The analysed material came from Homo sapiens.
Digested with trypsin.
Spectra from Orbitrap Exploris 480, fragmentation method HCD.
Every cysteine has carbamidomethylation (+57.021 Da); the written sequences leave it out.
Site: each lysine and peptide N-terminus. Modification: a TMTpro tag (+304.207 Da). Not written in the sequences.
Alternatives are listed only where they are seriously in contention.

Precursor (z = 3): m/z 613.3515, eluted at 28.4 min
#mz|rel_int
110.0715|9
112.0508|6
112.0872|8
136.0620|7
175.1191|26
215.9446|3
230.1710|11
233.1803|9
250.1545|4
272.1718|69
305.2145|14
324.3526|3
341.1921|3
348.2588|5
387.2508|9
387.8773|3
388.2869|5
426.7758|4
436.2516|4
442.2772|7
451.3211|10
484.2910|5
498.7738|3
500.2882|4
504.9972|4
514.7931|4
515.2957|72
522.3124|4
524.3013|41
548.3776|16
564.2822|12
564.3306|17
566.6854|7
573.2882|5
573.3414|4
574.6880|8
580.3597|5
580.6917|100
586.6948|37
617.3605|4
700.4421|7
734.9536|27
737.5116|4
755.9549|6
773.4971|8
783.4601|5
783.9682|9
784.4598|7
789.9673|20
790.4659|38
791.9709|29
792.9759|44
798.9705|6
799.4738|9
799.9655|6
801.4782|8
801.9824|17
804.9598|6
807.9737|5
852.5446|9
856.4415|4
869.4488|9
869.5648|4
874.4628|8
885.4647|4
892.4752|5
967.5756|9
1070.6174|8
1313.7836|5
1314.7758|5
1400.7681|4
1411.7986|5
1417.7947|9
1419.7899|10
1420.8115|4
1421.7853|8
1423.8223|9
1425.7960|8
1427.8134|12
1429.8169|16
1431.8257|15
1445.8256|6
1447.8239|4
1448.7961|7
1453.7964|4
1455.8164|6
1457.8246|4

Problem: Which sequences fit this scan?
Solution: KDDKS[+79.9663]PR
Confidence in the match: secure

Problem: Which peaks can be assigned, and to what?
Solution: 112.0872 is Imm-R-NH3, 175.1191 is y1, 272.1718 is y2, 305.2145 is whole tag, 341.1921 is y3-H3PO4, 387.2508 is y4-H3PO4 2+, 426.7758 is b2 2+, 484.2910 is b3 2+, 580.6917 is prec-H3PO4 3+, 700.4421 is b4 2+, 734.9536 is b5-H3PO4 2+, 737.5116 is b1, 773.4971 is y4-H3PO4, 852.5446 is b2, 967.5756 is b3

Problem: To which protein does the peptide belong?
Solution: E3 ubiquitin-protein ligase ZFP91 (ZFP91, Q96JP5), residues 292 to 298.

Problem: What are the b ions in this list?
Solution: b1, b2, b3 and b4.

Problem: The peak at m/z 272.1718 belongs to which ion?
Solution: m/z 272.1718 = y2; the last 2 residues (PR), charge 1+.